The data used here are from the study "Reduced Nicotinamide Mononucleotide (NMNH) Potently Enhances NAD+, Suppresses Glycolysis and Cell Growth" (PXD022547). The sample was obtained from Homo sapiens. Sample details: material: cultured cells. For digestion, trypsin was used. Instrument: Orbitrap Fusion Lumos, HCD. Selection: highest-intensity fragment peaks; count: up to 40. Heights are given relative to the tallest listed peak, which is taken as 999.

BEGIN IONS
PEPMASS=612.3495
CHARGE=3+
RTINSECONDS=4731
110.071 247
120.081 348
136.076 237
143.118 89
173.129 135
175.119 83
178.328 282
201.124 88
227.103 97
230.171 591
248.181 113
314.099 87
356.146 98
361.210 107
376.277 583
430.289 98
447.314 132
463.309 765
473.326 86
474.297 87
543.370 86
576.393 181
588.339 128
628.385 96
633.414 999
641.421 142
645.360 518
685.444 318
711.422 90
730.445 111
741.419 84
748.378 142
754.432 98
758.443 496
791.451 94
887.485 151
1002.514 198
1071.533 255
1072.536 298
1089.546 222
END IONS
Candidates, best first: {"[+229.1629]-MLNGLEDSIGLSK[+229.1629]": "secure, 99%"}
Calculated monoisotopic mass: 1834.0276 Da
Error: -0.5 ppm
Explained intensity: 66%
Bond coverage: 12 of 12
Taxon: Homo sapiens
Measured neutral mass: 1834.027 Da
Fragment matches: 376.277 is y(1), 463.309 is y(2), 576.393 is y(3), 633.414 is y(4), 361.210 is b(1), 474.297 is b(2), 588.339 is b(3), 645.360 is b(4), 758.443 is b(5), 887.485 is b(6), 1002.514 is b(7), 1089.546 is b(8), 741.419 is b(5)-NH3, 1071.533 is b(8)-H2O, 730.445 is a(5), 173.129 is int(SI-CO), 201.124 is int(SI), 230.171 is intact tag, 1072.536 is b(8)-H2O M+1